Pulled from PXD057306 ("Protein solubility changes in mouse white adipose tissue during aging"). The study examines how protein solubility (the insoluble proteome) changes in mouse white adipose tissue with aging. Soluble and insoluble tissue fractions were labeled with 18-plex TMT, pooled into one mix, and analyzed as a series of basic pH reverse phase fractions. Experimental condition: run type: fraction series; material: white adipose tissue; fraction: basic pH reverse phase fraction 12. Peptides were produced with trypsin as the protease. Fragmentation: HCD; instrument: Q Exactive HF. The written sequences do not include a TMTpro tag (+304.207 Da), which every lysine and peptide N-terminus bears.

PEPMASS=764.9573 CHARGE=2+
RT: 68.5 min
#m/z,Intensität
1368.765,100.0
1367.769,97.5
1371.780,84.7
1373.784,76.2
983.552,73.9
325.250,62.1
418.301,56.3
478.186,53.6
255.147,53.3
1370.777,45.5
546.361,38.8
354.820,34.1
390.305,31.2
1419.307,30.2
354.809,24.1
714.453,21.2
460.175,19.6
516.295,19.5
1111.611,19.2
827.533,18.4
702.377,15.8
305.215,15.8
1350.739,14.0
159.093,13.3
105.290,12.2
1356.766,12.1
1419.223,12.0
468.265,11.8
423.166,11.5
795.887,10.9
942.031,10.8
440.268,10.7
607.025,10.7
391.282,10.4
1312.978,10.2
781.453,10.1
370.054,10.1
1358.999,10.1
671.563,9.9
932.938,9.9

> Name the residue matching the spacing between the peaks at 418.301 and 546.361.
Difference 128.060, in line with glutamine (Q) (residue mass 128.059).

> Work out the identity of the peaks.
y4 (516.295); y5 +W (702.377); y8 +PAL (983.552); y9 +Q (1111.611); b1 +L (418.301); b2 +Q (546.361); b4 +PA (714.453); b5 +L (827.533); y2-NH3 (255.147); a1 (390.305); internal PALW (468.265); immonium W (159.093); intact tag (305.215)

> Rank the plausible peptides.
{"LQPALWPFPR": "99%"}

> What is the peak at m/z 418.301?
The m/z 418.301 peak is b1, meaning the first residue (L), charge 1+.

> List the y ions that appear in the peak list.
y4, y5, y8 and y9.

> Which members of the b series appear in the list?
b1, b2, b4 and b5.